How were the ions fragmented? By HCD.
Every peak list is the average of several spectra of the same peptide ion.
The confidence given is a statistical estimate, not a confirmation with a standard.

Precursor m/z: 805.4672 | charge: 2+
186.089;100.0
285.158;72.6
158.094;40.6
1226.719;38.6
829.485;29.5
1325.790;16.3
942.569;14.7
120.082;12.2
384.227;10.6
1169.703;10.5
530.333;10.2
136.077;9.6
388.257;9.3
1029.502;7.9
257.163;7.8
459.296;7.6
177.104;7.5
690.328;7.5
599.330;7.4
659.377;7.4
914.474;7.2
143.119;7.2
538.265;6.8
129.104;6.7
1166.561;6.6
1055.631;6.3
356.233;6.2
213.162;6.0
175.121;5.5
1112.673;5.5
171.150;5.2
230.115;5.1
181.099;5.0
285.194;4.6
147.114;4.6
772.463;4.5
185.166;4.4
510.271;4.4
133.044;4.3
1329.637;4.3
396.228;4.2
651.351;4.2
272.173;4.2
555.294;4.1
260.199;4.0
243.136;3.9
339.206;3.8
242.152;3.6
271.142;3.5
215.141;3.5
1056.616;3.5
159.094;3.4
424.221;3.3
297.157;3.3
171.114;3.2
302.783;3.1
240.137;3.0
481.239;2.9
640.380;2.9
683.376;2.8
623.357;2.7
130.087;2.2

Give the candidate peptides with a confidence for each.
* [Carbamidomethyl]-GAVVGGGLLGLEAAGALK [very strong]

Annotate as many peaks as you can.
b2 (186.089); b3 (285.158); a2 (158.094); y14 (1226.719); y9 (829.485); y15 (1325.790); y10 (942.569); b4 (384.227); y13 (1169.703); y6 (530.333); y4 (388.257); a3 (257.163); y5 (459.296); y7 (659.377); int. AV-CO (143.119); y1-H2O (129.104); a4 (356.233); y12 (1112.673); y1 (147.114); y8 (772.463); b7 (555.294); y2 (260.199); int. LE (243.136); int. GAL (242.152); int. VGGG (271.142); int. LE-CO (215.141); a2 iso1 (159.094); int. AV (171.114); y1-NH3 (130.087)

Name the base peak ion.
Peak at m/z 186.089, assigned b2: the first 2 residues (GA), charge 1+.

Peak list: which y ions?
y1, y2, y4, y5, y6, y7, y8, y9, y10, y12, y13, y14 and y15.